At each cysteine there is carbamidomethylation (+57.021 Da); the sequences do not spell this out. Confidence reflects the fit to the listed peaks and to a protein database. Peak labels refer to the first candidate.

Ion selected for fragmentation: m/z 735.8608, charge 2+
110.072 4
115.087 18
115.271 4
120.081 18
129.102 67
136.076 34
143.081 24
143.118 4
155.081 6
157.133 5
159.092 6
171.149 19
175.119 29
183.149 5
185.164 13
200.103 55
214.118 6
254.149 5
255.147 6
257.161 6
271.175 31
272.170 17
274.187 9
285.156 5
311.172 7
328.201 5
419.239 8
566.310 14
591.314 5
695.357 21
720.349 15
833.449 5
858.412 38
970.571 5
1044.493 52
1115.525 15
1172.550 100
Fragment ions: y9 at 1172.550, b3 at 200.103, y7 at 1044.493, y6 at 858.412, immonium Y at 136.076, y1 at 175.119, b2 at 143.081, y5 at 695.357, a2 at 115.087, immonium F at 120.081, y2 at 272.170, y8 at 1115.525, y4 at 566.310, y3 at 419.239, immonium W at 159.092, y2-NH3 at 255.147, int GVG at 214.118, int AGVG at 285.156
First choice: AAGVGAWYEFFPR (high)
Formula: C72H95N17O17 | Error: -1.5 ppm | Intensity explained: 68% | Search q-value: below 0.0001 | Measured neutral mass: 1469.707 Da | Stretches of unproven order: none

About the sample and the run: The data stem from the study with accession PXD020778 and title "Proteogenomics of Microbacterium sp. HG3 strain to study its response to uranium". Sample species: Microbacterium sp. Sample conditions: strain: HG3. The protease used was trypsin. The mass spectrometer was Q Exactive HF.